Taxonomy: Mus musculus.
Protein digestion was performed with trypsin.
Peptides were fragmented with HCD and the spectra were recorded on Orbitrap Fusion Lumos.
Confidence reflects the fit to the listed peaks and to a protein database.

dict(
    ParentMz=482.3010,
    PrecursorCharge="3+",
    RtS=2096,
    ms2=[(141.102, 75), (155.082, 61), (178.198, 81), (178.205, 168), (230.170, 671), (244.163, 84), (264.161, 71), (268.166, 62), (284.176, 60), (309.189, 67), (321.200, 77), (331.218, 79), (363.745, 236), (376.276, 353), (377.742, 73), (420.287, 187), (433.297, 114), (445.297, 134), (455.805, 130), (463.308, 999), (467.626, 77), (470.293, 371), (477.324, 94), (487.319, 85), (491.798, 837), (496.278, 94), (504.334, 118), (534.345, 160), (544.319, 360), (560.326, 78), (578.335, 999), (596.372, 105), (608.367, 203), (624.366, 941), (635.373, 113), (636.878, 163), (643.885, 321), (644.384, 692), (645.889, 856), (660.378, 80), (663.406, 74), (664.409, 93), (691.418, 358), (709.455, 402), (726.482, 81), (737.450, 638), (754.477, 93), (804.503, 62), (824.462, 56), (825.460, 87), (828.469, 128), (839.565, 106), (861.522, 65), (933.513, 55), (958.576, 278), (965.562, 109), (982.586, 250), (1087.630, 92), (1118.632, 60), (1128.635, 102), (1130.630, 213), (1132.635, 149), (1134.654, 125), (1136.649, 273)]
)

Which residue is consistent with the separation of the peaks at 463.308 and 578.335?
For a gap of 115.027, the match is aspartate (D), with residue mass 115.027.

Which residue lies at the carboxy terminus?
Residue: lysine (K).

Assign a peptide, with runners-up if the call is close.
(+229.16)-TRPGLIDSK(+229.16)
Estimated probability: 99%

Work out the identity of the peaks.
376.276 = y1, 463.308 = y2, 578.335 = y3, 691.418 = y4, 804.503 = y5, 861.522 = y6, 958.576 = y7, 331.218 = b1, 487.319 = b2, 244.163 = b2 2+, 321.200 = b4 2+, 754.477 = b5, 377.742 = b5 2+, 982.586 = b7, 491.798 = b7 2+, 445.297 = y2-H2O, 560.326 = y3-H2O, 470.293 = b2-NH3, 284.176 = b3-NH3 2+, 624.366 = b4-NH3, 737.450 = b5-NH3, 965.562 = b7-NH3, 726.482 = a5, 155.082 = internal PG, 268.166 = internal PGL, 496.278 = internal PGLID, 230.170 = cleaved tag

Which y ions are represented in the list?
y1, y2, y3, y4, y5, y6 and y7.

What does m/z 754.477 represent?
Peak m/z 754.477 -> b5: the first 5 residues (TRPGL), charge 1+.

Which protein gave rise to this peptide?
Lon protease homolog 2, peroxisomal (Lonp2, Q9DBN5), residues 843 to 851.